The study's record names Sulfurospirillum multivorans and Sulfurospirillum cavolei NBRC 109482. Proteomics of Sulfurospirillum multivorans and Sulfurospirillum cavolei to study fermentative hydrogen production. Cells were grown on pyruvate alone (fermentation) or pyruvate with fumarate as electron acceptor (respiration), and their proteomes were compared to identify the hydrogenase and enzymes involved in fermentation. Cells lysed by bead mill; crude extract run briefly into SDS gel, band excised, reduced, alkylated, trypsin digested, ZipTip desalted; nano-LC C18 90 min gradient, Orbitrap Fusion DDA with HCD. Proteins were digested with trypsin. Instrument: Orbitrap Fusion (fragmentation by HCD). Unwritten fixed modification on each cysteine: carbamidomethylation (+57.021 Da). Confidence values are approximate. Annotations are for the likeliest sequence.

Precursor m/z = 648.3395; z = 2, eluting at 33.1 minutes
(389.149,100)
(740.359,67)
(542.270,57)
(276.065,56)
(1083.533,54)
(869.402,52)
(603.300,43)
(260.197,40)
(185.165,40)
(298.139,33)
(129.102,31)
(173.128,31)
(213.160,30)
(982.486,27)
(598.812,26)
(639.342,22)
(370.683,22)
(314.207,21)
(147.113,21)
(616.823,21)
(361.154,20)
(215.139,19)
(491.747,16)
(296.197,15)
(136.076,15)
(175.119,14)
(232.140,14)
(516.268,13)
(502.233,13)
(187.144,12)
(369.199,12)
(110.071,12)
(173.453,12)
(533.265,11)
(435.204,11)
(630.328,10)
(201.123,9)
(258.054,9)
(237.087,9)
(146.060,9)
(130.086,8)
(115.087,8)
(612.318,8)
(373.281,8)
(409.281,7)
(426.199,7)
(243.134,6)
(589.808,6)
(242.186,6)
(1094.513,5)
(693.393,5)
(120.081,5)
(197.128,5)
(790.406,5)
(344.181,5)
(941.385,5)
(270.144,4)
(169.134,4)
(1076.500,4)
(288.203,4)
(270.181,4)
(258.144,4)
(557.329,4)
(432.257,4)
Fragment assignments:
y1	175.12
y2	232.14
y3	369.20
y4	516.27
y5	603.30
y6	740.36
y6^2+	370.68
y7	869.40
y7^2+	435.20
y8	982.49
y8^2+	491.75
y9	1083.53
y9^2+	542.27
y10^2+	598.81
b2	213.16
b3	314.21
b6	693.39
y7-H2O^2+	426.20
y9-H2O^2+	533.27
y10-H2O^2+	589.81
b3-H2O	296.20
b4-H2O	409.28
a2	185.17
precursor-H2O^2+	639.34
LT-CO internal	187.14
LT-H2O internal	197.13
LT internal	215.14
LE internal	243.13
TLE internal	344.18
imm. H	110.07
imm. F	120.08
Putative peptide: VLTLEHSFHGR [90%]
Calculated monoisotopic mass: 1294.6782 Da; Intensity explained: 56%; Backbone bonds with an ion: 10 of 10; Source protein: Acetylornithine aminotransferase (argD, A0AA86AKJ2); Location: 129-139; Protein's organism: Sulfurospirillum multivorans; Observed mass: 1294.664 Da; Residues whose order the peaks leave open: none